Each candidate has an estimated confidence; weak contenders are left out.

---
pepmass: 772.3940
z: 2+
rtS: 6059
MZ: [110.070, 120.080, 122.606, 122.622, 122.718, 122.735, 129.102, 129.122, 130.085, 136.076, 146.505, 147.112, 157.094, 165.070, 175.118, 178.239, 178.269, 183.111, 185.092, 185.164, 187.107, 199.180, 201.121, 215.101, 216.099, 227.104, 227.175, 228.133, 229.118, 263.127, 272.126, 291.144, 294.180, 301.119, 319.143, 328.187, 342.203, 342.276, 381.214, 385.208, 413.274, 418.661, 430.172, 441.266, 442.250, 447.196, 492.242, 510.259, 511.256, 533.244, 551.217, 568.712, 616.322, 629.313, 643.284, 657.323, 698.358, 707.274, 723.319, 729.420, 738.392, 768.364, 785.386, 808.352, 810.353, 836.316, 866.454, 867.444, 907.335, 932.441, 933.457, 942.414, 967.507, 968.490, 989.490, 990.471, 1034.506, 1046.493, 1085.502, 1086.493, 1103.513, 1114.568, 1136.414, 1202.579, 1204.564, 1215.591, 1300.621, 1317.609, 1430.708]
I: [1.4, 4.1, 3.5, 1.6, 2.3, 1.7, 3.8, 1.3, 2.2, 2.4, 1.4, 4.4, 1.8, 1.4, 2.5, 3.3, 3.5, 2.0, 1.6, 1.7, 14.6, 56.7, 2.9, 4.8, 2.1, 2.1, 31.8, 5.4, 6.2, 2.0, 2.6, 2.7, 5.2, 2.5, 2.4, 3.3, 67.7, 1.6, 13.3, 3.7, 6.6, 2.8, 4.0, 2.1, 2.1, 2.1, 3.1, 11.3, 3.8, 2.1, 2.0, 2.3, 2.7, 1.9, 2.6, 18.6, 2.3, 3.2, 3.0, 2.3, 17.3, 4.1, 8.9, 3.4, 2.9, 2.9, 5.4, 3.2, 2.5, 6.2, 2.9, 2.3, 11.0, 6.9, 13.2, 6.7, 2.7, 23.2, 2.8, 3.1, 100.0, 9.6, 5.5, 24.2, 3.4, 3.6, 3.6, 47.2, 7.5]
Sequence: ILDVGGGFQFESFK
Match confidence: 99%
Modifications: none
Formula: C73H106N16O21
Precursor mass error: +1.0 ppm
Bonds covered: 13 of 13
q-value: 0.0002
Residues whose order the peaks leave open: none
Labelled peaks: 1103.513 y10, 342.203 b3, 199.180 a2, 1317.609 y12, 227.175 b2, 1202.579 y11, 1046.493 y9, 657.323 y5, 187.107 internal DV-CO, 381.214 y3, 989.490 y8, 510.259 y4, 785.386 y6, 1430.708 y13, 413.274 a4, 932.441 y7, 229.118 internal LD, 294.180 y2, 215.101 internal DV, 147.112 y1, 120.080 Imm-F, 768.364 y6-NH3, 129.102 y1-H2O, 385.208 internal LDVG, 328.187 internal LDV, 1086.493 y10-NH3, 492.242 y4-H2O, 201.121 internal LD-CO, 1085.502 y10-H2O, 272.126 internal DVG, 130.085 y1-NH3, 441.266 b4

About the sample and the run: The sample: organism: Saccharomyces cerevisiae. Proteolysis: trypsin. These are HCD spectra.